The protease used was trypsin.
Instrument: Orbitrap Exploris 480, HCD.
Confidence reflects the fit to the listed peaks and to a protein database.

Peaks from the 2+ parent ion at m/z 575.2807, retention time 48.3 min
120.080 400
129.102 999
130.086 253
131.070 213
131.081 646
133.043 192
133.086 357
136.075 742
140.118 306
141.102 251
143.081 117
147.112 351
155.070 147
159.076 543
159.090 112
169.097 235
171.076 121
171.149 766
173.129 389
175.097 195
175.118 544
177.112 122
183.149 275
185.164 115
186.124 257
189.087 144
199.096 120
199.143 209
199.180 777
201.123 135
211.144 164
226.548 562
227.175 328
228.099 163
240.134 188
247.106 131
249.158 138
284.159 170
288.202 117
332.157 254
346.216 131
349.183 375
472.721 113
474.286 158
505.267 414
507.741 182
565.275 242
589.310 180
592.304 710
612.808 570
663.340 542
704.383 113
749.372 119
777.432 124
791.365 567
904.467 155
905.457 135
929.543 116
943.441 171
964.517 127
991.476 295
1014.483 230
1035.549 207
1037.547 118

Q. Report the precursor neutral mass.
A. 1148.547 Da = 2 × (m/z − 1.00728).

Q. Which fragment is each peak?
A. 131.081 [a2]; 791.365 [y6]; 175.118 [y1]; 159.076 [b2]; 991.476 [y8]; 589.310 [y4]; 228.099 [b3-H2O]; 474.286 [y3]; 904.467 [y7]; 288.202 [y2]; 159.090 [W immonium]

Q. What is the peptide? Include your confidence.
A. SASLSDDWIR, 99%

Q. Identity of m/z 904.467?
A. m/z 904.467, ion y7, the last 7 residues (LSDDWIR), charge 1+.